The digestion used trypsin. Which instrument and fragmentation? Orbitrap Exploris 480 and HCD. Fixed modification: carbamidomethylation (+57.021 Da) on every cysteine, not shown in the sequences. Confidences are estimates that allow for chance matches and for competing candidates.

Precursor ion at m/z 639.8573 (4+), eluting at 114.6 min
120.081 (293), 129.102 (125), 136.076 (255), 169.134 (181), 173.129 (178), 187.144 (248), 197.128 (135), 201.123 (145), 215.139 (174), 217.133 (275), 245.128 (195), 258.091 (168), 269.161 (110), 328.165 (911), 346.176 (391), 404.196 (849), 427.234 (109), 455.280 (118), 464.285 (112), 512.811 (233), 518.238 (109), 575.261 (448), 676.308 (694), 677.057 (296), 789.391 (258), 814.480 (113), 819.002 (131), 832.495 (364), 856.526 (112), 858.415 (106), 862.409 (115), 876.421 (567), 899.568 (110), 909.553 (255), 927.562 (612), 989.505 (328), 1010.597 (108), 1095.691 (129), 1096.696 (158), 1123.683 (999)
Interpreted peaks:
y3 +PCK	404.196
y4 +N	518.238
y5 +G	575.261
y6 +T	676.308
y7 +L	789.391
y8 +S	876.421
y9 +L	989.505
b2 +LT	215.139
b8	856.526
b9 +A	927.562
b9++	464.285
b10++ +P	512.811
b11 +V	1123.683
y1-H2O	129.102
y8-H2O	858.415
b2-H2O	197.128
b9-H2O	909.553
b9-H2O++	455.280
b16-NH3++	832.495
a2	187.144
a9	899.568
a11	1095.691
int. TV-CO	173.129
int. TV	201.123
int. PF-CO	217.133
int. PF	245.128
int. PC	258.091
int. PFT-H2O	328.165
int. PFT	346.176
imm. F	120.081
a11 isotope	1096.696
Putative peptide: LTLTRLASAPVPFTVLSLTGNPCK (90%)
PTMs: only the fixed ones
Monoisotopic mass: 2555.4145 Da
Explained intensity: 87%
Bonds covered: 12 of 23
Measured neutral mass: 2555.400 Da
Order not shown by the fragments: L1-T2, L3-S8, P12-V15, P22-K24